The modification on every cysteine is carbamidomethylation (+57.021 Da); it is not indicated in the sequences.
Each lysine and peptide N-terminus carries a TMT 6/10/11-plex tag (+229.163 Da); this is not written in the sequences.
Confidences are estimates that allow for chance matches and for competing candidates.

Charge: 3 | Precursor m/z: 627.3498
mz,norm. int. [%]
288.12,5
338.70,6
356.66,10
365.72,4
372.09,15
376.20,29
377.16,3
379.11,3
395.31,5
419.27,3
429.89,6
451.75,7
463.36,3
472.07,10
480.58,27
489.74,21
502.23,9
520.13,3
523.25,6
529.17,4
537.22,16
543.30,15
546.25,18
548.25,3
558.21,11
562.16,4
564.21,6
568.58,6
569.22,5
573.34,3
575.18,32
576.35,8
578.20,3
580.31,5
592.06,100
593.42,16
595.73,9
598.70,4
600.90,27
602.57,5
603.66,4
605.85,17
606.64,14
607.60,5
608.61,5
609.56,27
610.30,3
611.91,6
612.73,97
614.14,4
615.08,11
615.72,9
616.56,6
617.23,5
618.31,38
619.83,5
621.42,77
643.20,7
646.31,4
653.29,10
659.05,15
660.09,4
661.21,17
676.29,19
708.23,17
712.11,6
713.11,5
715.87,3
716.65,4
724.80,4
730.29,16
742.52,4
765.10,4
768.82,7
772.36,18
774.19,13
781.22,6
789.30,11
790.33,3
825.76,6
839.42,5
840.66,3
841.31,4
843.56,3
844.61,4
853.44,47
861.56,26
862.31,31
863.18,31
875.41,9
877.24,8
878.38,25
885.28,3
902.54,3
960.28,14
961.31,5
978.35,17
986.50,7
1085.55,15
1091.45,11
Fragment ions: {"575.18": "y4+", "789.30": "y6+", "902.54": "y7+", "502.23": "y8++", "529.17": "b3+", "643.20": "b4+", "730.29": "b5+", "877.24": "b6+", "978.35": "b7+", "489.74": "b7++", "1091.45": "b8+", "546.25": "b8++", "653.29": "b10++", "853.44": "b13++", "558.21": "y4-NH3+", "772.36": "y6-NH3+", "537.22": "b8-H2O++", "676.29": "y5+ or y11++", "621.42": "p-H2O+++", "576.35": "y4+ 13C", "790.33": "y6+ 13C"}
Matches:
  NANNSFTIITPFRR, probability 99%
Chemical formula: C81[13C]4H135N24[15N]O23
Monoisotopic mass: 1879.0267 Da
Backbone bonds with an ion: 8 of 13
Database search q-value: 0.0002
Protein match: Diacylglycerol kinase eta (Dgkh, D3YXJ0)
Position in protein: 119-132
Taxon: Mus musculus

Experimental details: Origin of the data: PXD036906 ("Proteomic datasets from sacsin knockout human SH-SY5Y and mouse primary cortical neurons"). Sample species: Mus musculus. Proteins were digested with trypsin. Fragmentation by CID. Low-resolution MS/MS; allow 0.5 m/z on fragment masses.